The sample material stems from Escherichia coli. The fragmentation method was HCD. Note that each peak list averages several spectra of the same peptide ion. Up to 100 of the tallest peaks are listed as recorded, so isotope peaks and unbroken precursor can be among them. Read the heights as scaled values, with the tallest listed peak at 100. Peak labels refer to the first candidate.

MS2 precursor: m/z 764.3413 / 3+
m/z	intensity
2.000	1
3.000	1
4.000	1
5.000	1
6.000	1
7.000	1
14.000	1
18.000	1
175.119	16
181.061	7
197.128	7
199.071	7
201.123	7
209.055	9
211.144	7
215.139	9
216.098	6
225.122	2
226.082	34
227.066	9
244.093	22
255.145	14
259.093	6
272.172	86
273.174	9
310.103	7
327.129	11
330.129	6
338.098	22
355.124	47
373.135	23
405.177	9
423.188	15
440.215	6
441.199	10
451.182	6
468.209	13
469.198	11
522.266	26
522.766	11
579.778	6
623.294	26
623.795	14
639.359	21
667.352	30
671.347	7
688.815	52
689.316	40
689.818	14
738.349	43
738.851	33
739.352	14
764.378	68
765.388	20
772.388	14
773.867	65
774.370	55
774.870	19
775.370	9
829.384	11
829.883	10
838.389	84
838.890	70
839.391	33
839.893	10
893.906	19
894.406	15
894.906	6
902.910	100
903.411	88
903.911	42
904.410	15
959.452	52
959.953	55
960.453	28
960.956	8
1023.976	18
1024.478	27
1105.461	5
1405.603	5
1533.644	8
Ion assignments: 175.119 (y1) | 272.172 (y2) | 671.347 (y7) | 772.388 (y8) | 522.266 (y10^2+) | 579.778 (y11^2+) | 623.294 (y12^2+) | 688.815 (y13^2+) | 738.349 (y14^2+) | 773.867 (y15^2+) | 838.389 (y16^2+) | 902.910 (y17^2+) | 959.452 (y18^2+) | 1023.976 (y19^2+) | 255.145 (y2-NH3) | 829.384 (y16-H2O^2+) | 893.906 (y17-H2O^2+) | 227.066 (b2-H2O) | 469.198 (b4-H2O) | 259.093 (int(EE)) | 330.129 (int(EEA)) | 273.174 (y2 isotope) | 522.766 (y10^2+ isotope) | 623.795 (y12^2+ isotope) | 689.316 (y13^2+ isotope) | 689.818 (y13^2+ 2nd isotope) | 738.851 (y14^2+ isotope) | 739.352 (y14^2+ 2nd isotope) | 774.370 (y15^2+ isotope) | 774.870 (y15^2+ 2nd isotope) | 775.370 (y15^2+ 3rd isotope) | 829.883 (y16-H2O^2+ isotope) | 838.890 (y16^2+ isotope) | 839.391 (y16^2+ 2nd isotope) | 839.893 (y16^2+ 3rd isotope) | 894.406 (y17-H2O^2+ isotope) | 894.906 (y17-H2O^2+ 2nd isotope) | 903.411 (y17^2+ isotope) | 903.911 (y17^2+ 2nd isotope) | 904.410 (y17^2+ 3rd isotope) | 959.953 (y18^2+ isotope) | 960.453 (y18^2+ 2nd isotope) | 960.956 (y18^2+ 3rd isotope) | 1024.478 (y19^2+ isotope)
Proposed sequence: EN(deam)ELEEAVMSDRDTGAAAEPR, 99%
PTMs: deamidation on N2; Elemental formula: C91H147N27O40S; Explained intensity: 74%; Protein match: Translation initiation factor IF-2 (infB, P0A705); Location: 370-390; Taxon: Escherichia coli; Order not shown by the fragments: E1-N2, R12-D13, G15-E19